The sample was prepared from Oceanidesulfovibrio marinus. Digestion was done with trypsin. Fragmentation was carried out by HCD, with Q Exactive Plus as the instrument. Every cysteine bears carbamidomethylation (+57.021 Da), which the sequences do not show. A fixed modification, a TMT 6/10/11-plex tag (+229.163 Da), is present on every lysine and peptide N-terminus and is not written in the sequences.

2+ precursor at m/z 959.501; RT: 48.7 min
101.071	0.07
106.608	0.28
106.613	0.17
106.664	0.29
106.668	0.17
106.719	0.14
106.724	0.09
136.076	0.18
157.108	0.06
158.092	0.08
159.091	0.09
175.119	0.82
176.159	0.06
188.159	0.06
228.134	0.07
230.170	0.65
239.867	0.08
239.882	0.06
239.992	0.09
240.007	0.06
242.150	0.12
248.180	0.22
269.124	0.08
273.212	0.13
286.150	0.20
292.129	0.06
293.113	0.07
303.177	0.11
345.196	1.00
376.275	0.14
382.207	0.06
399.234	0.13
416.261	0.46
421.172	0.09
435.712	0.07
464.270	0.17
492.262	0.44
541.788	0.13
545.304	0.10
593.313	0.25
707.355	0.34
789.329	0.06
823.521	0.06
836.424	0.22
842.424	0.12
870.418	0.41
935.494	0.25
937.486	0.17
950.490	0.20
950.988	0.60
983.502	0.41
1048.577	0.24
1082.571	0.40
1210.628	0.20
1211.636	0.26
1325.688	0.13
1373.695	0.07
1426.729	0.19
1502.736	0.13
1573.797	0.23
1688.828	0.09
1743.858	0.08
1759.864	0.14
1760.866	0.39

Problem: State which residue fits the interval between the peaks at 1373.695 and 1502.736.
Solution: That is a gap of 129.041, so it matches glutamate (E) (residue mass 129.043).

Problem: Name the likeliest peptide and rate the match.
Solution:
* DFTNYLVQYELQR [very high]

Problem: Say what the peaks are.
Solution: 175.119 [y1], 303.177 [y2], 416.261 [y3], 545.304 [y4], 836.424 [y6], 935.494 [y7], 1048.577 [y8], 1211.636 [y9], 1325.688 [y10], 1426.729 [y11], 1573.797 [y12], 345.196 [b1], 492.262 [b2], 593.313 [b3], 707.355 [b4], 870.418 [b5], 983.502 [b6], 1082.571 [b7], 1210.628 [b8], 1373.695 [b9], 1502.736 [b10], 157.108 [y1-H2O], 158.092 [y1-NH3], 286.150 [y2-NH3], 399.234 [y3-NH3], 464.270 [a2], 842.424 [a5], 950.490 [prec-H2O^2+], 950.988 [prec-NH3^2+], 228.134 [internal VQ], 242.150 [internal LQ], 292.129 [internal QY], 293.113 [internal YE], 421.172 [internal QYE], 101.071 [imm(Q)], 136.076 [imm(Y)], 230.170 [cleaved tag]

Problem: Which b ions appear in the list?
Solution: b1, b2, b3, b4, b5, b6, b7, b8, b9 and b10.

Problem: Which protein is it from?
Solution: Phosphoenolpyruvate synthase (E8L03_10395, A0ABX6NGQ3), residues 224 to 236 (other genes whose proteins hold it: 1).

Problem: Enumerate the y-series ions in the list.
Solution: y1, y2, y3, y4, y6, y7, y8, y9, y10, y11 and y12.

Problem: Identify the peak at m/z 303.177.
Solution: It is y2 at m/z 303.177: the last 2 residues (QR), charge 1+.